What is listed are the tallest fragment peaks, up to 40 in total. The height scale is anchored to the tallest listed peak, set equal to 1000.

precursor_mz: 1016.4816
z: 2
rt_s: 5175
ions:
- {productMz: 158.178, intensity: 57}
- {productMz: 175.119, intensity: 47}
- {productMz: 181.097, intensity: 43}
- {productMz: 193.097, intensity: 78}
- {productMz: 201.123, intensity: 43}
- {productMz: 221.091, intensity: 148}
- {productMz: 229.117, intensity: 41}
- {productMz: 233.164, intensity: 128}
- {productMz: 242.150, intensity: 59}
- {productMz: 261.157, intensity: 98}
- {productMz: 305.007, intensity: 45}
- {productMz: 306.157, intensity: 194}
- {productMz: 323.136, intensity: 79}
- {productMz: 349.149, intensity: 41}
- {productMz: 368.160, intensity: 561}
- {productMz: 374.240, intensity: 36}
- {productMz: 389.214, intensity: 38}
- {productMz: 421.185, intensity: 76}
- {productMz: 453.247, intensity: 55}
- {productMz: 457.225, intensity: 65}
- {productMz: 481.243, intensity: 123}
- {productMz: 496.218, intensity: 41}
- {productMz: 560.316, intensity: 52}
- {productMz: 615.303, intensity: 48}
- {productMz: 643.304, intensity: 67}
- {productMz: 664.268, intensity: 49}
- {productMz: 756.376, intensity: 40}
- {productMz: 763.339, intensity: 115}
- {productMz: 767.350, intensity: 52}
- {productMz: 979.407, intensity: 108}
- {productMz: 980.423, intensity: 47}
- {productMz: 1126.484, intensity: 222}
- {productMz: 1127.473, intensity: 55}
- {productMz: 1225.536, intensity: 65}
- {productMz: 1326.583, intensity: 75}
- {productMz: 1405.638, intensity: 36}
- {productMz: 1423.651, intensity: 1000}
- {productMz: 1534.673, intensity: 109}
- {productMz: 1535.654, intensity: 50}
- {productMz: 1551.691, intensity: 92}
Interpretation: GYFIQPTVFTDVQDDMR (prob. 99%)
Chemical formula: C91H134N22O29S; Matched intensity: 82%; Bonds covered: 13 of 16; Measured neutral mass: 2030.949 Da; Order taken from the database: G1-Y2, T10-D11, Q13-D14
Fragment ions: 175.119 = y1, 193.097 = a2, 201.123 = int TV, 221.091 = b2, 233.164 = int FI-CO, 242.150 = int IQ, 261.157 = int FI, 306.157 = y2, 368.160 = b3, 389.214 = int FIQ, 421.185 = y3, 453.247 = a4, 481.243 = b4, 664.268 = y5, 763.339 = y6, 767.350 = y13-H2O++, 979.407 = y8, 1126.484 = y9, 1225.536 = y10, 1326.583 = y11, 1405.638 = y12-H2O, 1423.651 = y12, 1534.673 = y13-NH3, 1551.691 = y13

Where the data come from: The proteins were cleaved with trypsin. The instrument in this experiment was Q Exactive HF-X; ions were fragmented by HCD.